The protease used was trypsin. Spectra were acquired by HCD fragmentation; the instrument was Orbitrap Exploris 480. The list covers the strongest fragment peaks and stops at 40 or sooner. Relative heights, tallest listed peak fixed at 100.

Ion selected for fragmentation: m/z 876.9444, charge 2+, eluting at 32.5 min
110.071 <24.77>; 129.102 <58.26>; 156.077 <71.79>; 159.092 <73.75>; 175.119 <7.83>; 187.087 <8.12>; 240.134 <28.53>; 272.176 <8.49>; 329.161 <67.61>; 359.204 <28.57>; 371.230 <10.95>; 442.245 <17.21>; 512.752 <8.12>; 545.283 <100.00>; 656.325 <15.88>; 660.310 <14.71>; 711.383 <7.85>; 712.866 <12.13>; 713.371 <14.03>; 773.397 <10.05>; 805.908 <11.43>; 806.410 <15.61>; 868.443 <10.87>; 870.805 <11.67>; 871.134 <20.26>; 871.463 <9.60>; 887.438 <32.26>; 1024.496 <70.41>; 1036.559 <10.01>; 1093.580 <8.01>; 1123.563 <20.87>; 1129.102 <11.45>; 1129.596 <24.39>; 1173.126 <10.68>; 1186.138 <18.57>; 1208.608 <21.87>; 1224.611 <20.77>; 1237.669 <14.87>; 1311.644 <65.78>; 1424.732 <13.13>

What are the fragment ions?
{"175.119": "y1 +R", "359.204": "y3 +PS", "545.283": "y4 +W", "660.310": "y5 +D", "773.397": "y6 +I", "887.438": "y7 +N", "1024.496": "y8 +H", "512.752": "y8++", "1123.563": "y9 +V", "1224.611": "y10 +T", "1311.644": "y11 +S", "656.325": "y11++", "1424.732": "y12 +I", "712.866": "y12++", "805.908": "y13++ +W", "329.161": "b3 +AAW", "442.245": "b4 +I", "1093.580": "b10", "1208.608": "b11 +D", "711.383": "b7-H2O", "110.071": "imm H", "159.092": "imm W", "713.371": "y12++ 13C", "806.410": "y13++ 13C"}

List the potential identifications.
AAWISTVHNIDWPSR - 0.99

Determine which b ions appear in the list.
b3, b4, b10 and b11.